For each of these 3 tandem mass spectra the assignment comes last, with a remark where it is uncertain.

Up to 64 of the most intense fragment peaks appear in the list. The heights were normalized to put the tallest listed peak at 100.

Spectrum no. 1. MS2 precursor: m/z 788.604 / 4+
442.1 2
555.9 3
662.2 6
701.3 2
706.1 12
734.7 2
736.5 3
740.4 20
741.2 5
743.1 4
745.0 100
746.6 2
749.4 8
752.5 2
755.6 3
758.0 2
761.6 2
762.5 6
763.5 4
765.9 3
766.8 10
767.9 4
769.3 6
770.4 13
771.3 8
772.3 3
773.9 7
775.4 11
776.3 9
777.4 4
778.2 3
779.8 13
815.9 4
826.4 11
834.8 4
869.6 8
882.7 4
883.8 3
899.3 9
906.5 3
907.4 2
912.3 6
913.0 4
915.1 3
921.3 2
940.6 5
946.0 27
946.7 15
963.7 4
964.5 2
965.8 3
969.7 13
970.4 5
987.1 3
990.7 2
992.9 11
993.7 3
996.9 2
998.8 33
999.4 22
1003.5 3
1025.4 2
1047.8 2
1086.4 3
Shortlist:
1) ASSATEEIHENGEEEQSNVEVPHEVSEGK	99%
Cleavages seen: 5 of 28; Protein's organism: Selaginella moellendorffii; Precursor neutral mass: 3150.387 Da
Identified fragments:
442.1 2 ?
555.9 3 ?
662.2 6 ?
701.3 2 ?
706.1 12 y13++
734.7 2 ?
736.5 3 ?
740.4 20 ?
741.2 5 ?
743.1 4 ?
745.0 100 ?
746.6 2 ?
749.4 8 ?
752.5 2 ?
755.6 3 ?
758.0 2 ?
761.6 2 ?
762.5 6 ?
763.5 4 ?
765.9 3 ?
766.8 10 ?
767.9 4 ?
769.3 6 ?
770.4 13 ?
771.3 8 ?
772.3 3 ?
773.9 7 ?
775.4 11 ?
776.3 9 ?
777.4 4 ?
778.2 3 ?
779.8 13 ?
815.9 4 ?
826.4 11 ?
834.8 4 ?
869.6 8 ?
882.7 4 ?
883.8 3 ?
899.3 9 y16++
906.5 3 ?
907.4 2 ?
912.3 6 ?
913.0 4 ?
915.1 3 ?
921.3 2 ?
940.6 5 ?
946.0 27 y25+++
946.7 15 ?
963.7 4 ?
964.5 2 ?
965.8 3 ?
969.7 13 y26+++
970.4 5 ?
987.1 3 ?
990.7 2 ?
992.9 11 ?
993.7 3 ?
996.9 2 ?
998.8 33 y27+++
999.4 22 ?
1003.5 3 ?
1025.4 2 ?
1047.8 2 ?
1086.4 3 ?

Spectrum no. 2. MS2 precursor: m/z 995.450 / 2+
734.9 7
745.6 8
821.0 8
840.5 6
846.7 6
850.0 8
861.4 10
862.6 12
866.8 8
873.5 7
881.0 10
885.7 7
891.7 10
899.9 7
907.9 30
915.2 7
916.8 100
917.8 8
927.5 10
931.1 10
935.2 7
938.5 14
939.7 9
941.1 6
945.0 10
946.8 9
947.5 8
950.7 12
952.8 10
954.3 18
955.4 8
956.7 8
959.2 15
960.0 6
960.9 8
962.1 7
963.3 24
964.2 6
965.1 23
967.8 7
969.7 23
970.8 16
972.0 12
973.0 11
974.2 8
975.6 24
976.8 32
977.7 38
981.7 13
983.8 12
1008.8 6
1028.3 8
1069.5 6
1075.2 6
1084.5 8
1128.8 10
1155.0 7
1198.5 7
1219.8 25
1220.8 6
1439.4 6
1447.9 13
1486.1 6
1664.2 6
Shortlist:
1) ASPASEDINENVEEEQTK	99%
Cleavages seen: 7 of 17; Protein's organism: Selaginella moellendorffii; Precursor neutral mass: 1988.885 Da
Identified fragments:
734.9 7 ?
745.6 8 y6-H2O
821.0 8 ?
840.5 6 ?
846.7 6 ?
850.0 8 ?
861.4 10 ?
862.6 12 y7
866.8 8 ?
873.5 7 ?
881.0 10 ?
885.7 7 b9
891.7 10 ?
899.9 7 ?
907.9 30 y16-H2O++
915.2 7 ?
916.8 100 y16++
917.8 8 ?
927.5 10 ?
931.1 10 ?
935.2 7 ?
938.5 14 ?
939.7 9 ?
941.1 6 ?
945.0 10 ?
946.8 9 ?
947.5 8 ?
950.7 12 ?
952.8 10 ?
954.3 18 ?
955.4 8 ?
956.7 8 ?
959.2 15 ?
960.0 6 ?
960.9 8 ?
962.1 7 ?
963.3 24 ?
964.2 6 ?
965.1 23 ?
967.8 7 ?
969.7 23 ?
970.8 16 ?
972.0 12 ?
973.0 11 ?
974.2 8 ?
975.6 24 ?
976.8 32 y8
977.7 38 ?
981.7 13 ?
983.8 12 ?
1008.8 6 ?
1028.3 8 ?
1069.5 6 ?
1075.2 6 ?
1084.5 8 ?
1128.8 10 b11
1155.0 7 ?
1198.5 7 ?
1219.8 25 y10
1220.8 6 y10 iso1
1439.4 6 ?
1447.9 13 y12
1486.1 6 b14
1664.2 6 ?

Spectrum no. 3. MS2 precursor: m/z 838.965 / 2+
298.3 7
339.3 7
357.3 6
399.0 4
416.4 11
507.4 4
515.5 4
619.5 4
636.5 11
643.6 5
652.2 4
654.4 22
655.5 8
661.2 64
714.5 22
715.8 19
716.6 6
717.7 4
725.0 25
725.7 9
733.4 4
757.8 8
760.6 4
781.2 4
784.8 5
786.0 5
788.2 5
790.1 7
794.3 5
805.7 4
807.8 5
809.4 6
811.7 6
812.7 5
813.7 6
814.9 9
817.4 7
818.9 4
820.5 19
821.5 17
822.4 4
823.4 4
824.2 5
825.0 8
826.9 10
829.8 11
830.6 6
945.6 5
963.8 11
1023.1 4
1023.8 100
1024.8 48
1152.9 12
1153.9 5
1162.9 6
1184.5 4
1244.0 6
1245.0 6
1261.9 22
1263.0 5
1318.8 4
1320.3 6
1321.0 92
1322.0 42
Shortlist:
1) EVQPAEPIVAQVPTAK	50%
2) EVQPAEPLVAQVPTAK	50%
Mass alone cannot separate the I and L versions.
Precursor neutral mass: 1675.915 Da
Identified fragments (first sequence):
298.3 7 ?
339.3 7 b3-H2O
357.3 6 b3
399.0 4 ?
416.4 11 y4
507.4 4 b5-H2O
515.5 4 y5
619.5 4 ?
636.5 11 b6-H2O
643.6 5 y6
652.2 4 ?
654.4 22 b6
655.5 8 b6 iso1
661.2 64 y13++
714.5 22 y7
715.8 19 ?
716.6 6 ?
717.7 4 ?
725.0 25 y14++
725.7 9 ?
733.4 4 b7-H2O
757.8 8 ?
760.6 4 ?
781.2 4 ?
784.8 5 ?
786.0 5 ?
788.2 5 ?
790.1 7 ?
794.3 5 ?
805.7 4 ?
807.8 5 ?
809.4 6 ?
811.7 6 ?
812.7 5 ?
813.7 6 y8
814.9 9 ?
817.4 7 ?
818.9 4 ?
820.5 19 ?
821.5 17 ?
822.4 4 ?
823.4 4 ?
824.2 5 ?
825.0 8 ?
826.9 10 ?
829.8 11 ?
830.6 6 ?
945.6 5 b9-H2O
963.8 11 b9
1023.1 4 ?
1023.8 100 y10
1024.8 48 y10 iso1
1152.9 12 y11
1153.9 5 y11 iso1
1162.9 6 b11
1184.5 4 ?
1244.0 6 b12-H2O
1245.0 6 b12-H2O iso1
1261.9 22 b12
1263.0 5 b12 iso1
1318.8 4 ?
1320.3 6 ?
1321.0 92 y13
1322.0 42 y13 iso1

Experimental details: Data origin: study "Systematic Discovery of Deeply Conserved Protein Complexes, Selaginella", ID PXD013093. The sample was prepared from Selaginella moellendorffii. Proteolytic enzyme: trypsin. Acquisition instrument: Orbitrap Fusion Lumos. Low-resolution MS/MS; allow 0.5 m/z on fragment masses.